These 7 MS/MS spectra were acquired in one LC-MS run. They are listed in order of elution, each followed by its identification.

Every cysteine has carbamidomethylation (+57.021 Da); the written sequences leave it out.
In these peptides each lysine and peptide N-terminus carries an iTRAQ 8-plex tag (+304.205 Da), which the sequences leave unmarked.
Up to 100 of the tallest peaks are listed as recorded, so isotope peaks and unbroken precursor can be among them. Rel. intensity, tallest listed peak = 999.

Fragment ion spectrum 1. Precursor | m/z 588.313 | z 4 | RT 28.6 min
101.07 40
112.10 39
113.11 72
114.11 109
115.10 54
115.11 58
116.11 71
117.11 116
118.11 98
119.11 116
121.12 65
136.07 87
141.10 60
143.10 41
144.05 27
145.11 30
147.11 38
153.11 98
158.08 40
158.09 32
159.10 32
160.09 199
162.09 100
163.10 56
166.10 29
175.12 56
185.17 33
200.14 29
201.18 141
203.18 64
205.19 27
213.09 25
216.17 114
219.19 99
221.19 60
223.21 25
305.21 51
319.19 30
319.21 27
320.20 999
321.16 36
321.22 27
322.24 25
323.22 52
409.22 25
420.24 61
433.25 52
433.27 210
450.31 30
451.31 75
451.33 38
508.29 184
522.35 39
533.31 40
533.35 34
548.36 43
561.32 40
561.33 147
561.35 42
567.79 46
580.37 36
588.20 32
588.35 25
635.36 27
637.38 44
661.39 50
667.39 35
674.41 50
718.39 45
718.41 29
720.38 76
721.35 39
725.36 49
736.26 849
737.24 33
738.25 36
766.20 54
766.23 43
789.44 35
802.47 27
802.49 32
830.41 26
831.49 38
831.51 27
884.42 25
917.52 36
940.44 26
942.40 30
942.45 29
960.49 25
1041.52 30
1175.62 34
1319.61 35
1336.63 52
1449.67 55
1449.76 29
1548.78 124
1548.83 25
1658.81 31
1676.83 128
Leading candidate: QQLQVISDREEPDVAYR [firm, 99%]
Observed mass: 2349.223 Da
Peaks accounted for: 101.07 = imm. Q, 113.11 = reporter, 114.11 = reporter, 115.10 = reporter, 115.11 = reporter, 116.11 = reporter, 117.11 = reporter, 118.11 = reporter, 119.11 = reporter, 121.12 = reporter, 136.07 = imm. Y, 175.12 = y1, 305.21 = tag ion, 321.16 = y2-NH3, 409.22 = y3, 433.27 = b1, 508.29 = y4, 533.35 = a2, 561.33 = b2, 567.79 = y9^2, 674.41 = b3, 720.38 = y6, 725.36 = y12^2, 802.47 = b4, 830.41 = y14-NH3^2, 1175.62 = precursor^2, 1319.61 = y11-NH3, 1336.63 = y11, 1548.78 = y13, 1658.81 = y14-H2O, 1676.83 = y14

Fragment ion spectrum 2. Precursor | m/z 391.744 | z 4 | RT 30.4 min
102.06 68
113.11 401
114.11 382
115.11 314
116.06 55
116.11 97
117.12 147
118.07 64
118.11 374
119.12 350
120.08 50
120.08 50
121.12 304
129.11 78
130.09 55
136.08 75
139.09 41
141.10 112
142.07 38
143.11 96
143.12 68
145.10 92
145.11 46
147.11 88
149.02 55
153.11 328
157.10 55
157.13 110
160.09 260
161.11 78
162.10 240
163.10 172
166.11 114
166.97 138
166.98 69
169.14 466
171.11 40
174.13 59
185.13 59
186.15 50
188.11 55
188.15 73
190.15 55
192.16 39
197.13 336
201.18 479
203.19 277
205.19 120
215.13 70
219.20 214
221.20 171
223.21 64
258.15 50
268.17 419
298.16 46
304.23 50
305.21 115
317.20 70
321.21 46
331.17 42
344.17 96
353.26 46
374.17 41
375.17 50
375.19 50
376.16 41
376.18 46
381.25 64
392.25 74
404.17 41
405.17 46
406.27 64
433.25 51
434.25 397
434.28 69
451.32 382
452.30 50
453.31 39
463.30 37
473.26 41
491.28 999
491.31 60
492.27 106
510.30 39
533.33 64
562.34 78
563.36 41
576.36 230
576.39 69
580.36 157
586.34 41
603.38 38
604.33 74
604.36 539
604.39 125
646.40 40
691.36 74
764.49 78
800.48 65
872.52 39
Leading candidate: EGLPVALEK [firm, 99%]
Observed mass: 1562.947 Da
Peaks accounted for: 102.06 = imm. E, 113.11 = reporter, 114.11 = reporter, 115.11 = reporter, 116.11 = reporter, 117.12 = reporter, 118.11 = reporter, 119.12 = reporter, 381.25 = int(LPVA), 406.27 = a1, 434.25 = b1, 451.32 = y1, 473.26 = b2-H2O, 491.28 = b2, 510.30 = int(PVALE), 562.34 = y2-H2O, 576.36 = a3, 580.36 = y2, 586.34 = b3-H2O, 604.36 = b3, 764.49 = y4, 800.48 = b5

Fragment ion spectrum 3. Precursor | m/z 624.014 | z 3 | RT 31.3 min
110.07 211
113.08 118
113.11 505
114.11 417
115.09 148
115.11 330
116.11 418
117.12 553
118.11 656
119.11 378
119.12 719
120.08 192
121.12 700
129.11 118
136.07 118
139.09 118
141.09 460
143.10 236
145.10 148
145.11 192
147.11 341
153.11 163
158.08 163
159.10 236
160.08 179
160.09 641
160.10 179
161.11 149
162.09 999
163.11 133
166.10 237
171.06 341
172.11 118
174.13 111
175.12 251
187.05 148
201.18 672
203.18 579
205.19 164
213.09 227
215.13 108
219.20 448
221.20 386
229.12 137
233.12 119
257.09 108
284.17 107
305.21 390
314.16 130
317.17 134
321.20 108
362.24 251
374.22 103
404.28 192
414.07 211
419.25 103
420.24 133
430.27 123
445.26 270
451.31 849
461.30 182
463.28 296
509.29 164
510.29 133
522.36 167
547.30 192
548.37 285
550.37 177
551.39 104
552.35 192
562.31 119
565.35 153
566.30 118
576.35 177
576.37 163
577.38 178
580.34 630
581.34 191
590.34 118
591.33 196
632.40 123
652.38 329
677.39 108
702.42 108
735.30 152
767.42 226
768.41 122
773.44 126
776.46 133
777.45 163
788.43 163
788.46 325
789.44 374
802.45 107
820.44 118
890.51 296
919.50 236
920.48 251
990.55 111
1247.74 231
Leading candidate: GTIPDMIADSNK [firm, 99%]
Observed mass: 1869.020 Da
Peaks accounted for: 113.11 = reporter, 114.11 = reporter, 115.11 = reporter, 116.11 = reporter, 117.12 = reporter, 118.11 = reporter, 119.11 = reporter, 119.12 = reporter, 121.12 = reporter, 362.24 = b1, 445.26 = b2-H2O, 451.31 = y1, 463.28 = b2, 548.37 = a3, 565.35 = y2, 576.37 = b3, 652.38 = y3, 767.42 = y4, 788.46 = b5, 820.44 = y5-H2O, 919.50 = b6

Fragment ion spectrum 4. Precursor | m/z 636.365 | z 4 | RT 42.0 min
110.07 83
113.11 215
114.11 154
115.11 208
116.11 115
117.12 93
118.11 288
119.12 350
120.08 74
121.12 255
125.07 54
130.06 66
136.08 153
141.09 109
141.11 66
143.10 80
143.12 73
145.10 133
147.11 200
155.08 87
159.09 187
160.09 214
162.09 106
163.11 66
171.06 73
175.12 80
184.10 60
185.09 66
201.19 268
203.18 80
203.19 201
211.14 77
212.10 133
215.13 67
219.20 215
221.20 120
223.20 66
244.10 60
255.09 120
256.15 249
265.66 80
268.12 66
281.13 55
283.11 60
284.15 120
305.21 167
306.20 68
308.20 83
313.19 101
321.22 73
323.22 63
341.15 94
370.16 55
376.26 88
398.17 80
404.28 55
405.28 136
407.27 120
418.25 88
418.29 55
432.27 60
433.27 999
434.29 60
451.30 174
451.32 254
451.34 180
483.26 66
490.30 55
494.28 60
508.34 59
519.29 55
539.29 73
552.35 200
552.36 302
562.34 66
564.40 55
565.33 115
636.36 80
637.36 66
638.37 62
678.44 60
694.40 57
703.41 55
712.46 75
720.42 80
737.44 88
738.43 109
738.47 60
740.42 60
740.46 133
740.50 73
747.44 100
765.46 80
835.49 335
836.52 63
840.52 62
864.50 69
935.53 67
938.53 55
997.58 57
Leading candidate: QPPLVTGISPNEGIPWTK [good, 90%]
Observed mass: 2541.431 Da
Peaks accounted for: 113.11 = reporter, 114.11 = reporter, 115.11 = reporter, 116.11 = reporter, 117.12 = reporter, 118.11 = reporter, 119.12 = reporter, 121.12 = reporter, 159.09 = imm. W, 308.20 = int(PPL), 398.17 = int(PNEG), 405.28 = a1, 407.27 = int(PPLV), 418.25 = y4^2, 433.27 = b1, 434.29 = y1-NH3, 451.32 = y1, 552.36 = y2, 565.33 = int(PPLVTG), 636.36 = precursor^4, 712.46 = a4, 720.42 = y3-H2O, 738.43 = y3, 740.46 = b4, 835.49 = y4, 997.58 = b7

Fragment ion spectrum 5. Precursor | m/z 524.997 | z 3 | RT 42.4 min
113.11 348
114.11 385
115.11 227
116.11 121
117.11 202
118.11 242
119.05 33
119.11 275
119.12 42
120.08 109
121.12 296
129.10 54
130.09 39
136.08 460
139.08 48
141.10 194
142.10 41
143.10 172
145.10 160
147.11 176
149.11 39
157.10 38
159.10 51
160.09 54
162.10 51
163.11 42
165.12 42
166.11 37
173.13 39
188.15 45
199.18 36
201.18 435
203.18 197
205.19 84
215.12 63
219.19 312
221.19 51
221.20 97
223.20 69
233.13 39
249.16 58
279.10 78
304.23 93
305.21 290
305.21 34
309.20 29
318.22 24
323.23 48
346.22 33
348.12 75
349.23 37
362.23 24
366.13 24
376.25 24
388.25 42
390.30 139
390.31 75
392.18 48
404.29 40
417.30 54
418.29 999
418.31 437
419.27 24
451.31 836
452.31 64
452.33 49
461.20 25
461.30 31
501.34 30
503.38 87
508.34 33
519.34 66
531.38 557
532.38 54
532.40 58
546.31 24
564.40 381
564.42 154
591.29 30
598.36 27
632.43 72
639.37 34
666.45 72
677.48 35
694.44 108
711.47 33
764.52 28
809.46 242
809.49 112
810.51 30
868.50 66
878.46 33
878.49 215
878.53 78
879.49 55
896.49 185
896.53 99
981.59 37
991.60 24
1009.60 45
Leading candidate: ILYDSLLK [firm, 99%]
Observed mass: 1571.969 Da
Peaks accounted for: 113.11 = reporter, 114.11 = reporter, 115.11 = reporter, 116.11 = reporter, 117.11 = reporter, 118.11 = reporter, 119.11 = reporter, 121.12 = reporter, 136.08 = imm. Y, 305.21 = tag ion, 348.12 = int(YDS-H2O), 366.13 = int(YDS), 390.30 = a1, 392.18 = int(LYD), 418.29 = b1, 451.31 = y1, 452.31 = y1 isotope, 503.38 = a2, 531.38 = b2, 564.40 = y2, 666.45 = a3, 677.48 = y3, 694.44 = b3, 764.52 = y4, 809.46 = b4, 868.50 = a5, 878.49 = b5-H2O, 879.49 = b5-H2O isotope, 896.49 = b5, 981.59 = a6, 1009.60 = b6

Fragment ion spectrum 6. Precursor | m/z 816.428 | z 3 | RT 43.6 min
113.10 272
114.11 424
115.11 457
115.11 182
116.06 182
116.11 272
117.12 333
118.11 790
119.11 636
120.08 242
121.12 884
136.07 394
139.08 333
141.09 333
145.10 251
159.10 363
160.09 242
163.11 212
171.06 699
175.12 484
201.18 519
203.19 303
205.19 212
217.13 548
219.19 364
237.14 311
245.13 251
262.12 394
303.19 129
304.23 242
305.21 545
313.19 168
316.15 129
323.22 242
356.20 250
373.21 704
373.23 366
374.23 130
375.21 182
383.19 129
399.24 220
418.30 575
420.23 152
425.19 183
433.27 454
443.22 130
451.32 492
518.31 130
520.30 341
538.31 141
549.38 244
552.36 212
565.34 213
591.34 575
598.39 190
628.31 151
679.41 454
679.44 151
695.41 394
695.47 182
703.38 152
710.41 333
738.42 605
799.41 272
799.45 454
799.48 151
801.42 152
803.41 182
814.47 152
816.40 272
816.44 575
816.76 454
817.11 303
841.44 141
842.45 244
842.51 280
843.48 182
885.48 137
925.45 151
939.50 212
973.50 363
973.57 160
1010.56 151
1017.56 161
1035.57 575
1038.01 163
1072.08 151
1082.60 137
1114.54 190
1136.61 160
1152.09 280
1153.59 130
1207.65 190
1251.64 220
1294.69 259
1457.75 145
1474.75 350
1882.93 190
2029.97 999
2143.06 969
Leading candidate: LFNYMYSTAPRPSLEPTR [firm, 99%]
Observed mass: 2446.262 Da
Peaks accounted for: 113.10 = reporter, 114.11 = reporter, 115.11 = reporter, 115.11 = reporter, 116.11 = reporter, 117.12 = reporter, 118.11 = reporter, 119.11 = reporter, 121.12 = reporter, 136.07 = imm. Y, 175.12 = y1, 305.21 = tag ion, 356.20 = y3-NH3, 373.21 = y3, 418.30 = b1, 628.31 = y16^3, 679.41 = b3, 799.45 = y7, 803.41 = y14^2, 973.50 = b5, 1035.57 = y9-NH3, 1207.65 = y11-NH3, 1294.69 = y12-NH3, 1457.75 = y13-NH3, 1474.75 = y13, 1882.93 = y16, 2029.97 = y17

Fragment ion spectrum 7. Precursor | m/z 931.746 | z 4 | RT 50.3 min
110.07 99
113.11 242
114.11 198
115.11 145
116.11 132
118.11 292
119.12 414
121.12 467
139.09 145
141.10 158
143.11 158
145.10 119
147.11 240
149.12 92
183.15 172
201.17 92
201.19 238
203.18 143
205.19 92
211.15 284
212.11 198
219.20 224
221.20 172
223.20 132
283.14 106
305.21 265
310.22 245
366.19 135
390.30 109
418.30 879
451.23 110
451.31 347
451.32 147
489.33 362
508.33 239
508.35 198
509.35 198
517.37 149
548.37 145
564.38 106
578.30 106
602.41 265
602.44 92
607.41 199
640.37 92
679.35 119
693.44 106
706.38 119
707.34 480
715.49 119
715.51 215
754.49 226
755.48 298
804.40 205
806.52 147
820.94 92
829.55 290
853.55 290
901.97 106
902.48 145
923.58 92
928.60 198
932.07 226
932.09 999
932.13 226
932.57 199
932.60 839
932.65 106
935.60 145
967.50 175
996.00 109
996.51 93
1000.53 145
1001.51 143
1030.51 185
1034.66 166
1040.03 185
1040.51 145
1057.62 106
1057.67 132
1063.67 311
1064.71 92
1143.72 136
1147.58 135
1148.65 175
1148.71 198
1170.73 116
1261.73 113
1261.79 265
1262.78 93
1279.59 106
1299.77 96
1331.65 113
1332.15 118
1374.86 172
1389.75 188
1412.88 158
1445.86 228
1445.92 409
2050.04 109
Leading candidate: GSEEPPVFLEIHYMGSPNATEAPLVFVGK [good, 90%]
Observed mass: 3722.955 Da
Peaks accounted for: 110.07 = imm. H, 113.11 = reporter, 114.11 = reporter, 115.11 = reporter, 116.11 = reporter, 118.11 = reporter, 119.12 = reporter, 121.12 = reporter, 451.32 = y1, 508.33 = y2, 578.30 = b3, 607.41 = y3, 754.49 = y4, 804.40 = b5, 853.55 = y5, 901.97 = b13^2, 902.48 = b13^2 isotope, 967.50 = b14^2, 996.00 = b15^2, 1000.53 = b7, 1030.51 = b16-H2O^2, 1063.67 = y7, 1147.58 = b8, 1389.75 = b10

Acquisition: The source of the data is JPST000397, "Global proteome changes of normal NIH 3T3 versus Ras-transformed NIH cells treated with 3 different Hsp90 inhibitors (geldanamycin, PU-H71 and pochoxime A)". Sample from Mus musculus. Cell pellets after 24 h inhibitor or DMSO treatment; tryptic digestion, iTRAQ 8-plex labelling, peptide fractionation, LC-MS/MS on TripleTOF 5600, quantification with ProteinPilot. Sample conditions: material: cultured fibroblast cells; time: 24 h treatment; medium: DMEM with 10% fetal bovine serum; mixed in run: normal NIH-3T3 and Ras-transformed NIH-3T3 cells treated with vehicle (DMSO), geldanamycin, PU-H71 or pochoxime A. The protease here was trypsin. For these measurements the instrument was TripleTOF 5600.